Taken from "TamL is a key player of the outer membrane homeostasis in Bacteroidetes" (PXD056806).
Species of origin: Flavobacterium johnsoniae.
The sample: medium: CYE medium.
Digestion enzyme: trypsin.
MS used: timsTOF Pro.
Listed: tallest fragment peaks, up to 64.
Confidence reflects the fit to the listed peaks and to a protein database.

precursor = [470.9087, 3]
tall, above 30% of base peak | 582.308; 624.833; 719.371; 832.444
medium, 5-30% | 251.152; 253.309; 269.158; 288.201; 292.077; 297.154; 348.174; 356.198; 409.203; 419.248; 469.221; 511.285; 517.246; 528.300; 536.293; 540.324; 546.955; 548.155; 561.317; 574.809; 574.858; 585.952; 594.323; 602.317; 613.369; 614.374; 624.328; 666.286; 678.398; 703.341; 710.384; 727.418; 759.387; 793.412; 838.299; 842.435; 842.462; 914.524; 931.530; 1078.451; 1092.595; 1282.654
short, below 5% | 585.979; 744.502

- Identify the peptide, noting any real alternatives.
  {"YTGGTVLHLYMR": 0.99}

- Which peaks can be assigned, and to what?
  251.152 is int. LH, 469.221 is y3, 536.293 is y9-H2O++, 582.308 is y4, 624.328 is y11++, 719.371 is y5, 832.444 is y6, 931.530 is y7

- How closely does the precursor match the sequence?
  The error is -5.9 ppm, given a calculated m/z of 470.9115.

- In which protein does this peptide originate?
  Ribonucleoside triphosphate reductase (BKM63_19610, A0A1J7BN80), residues 626 to 637.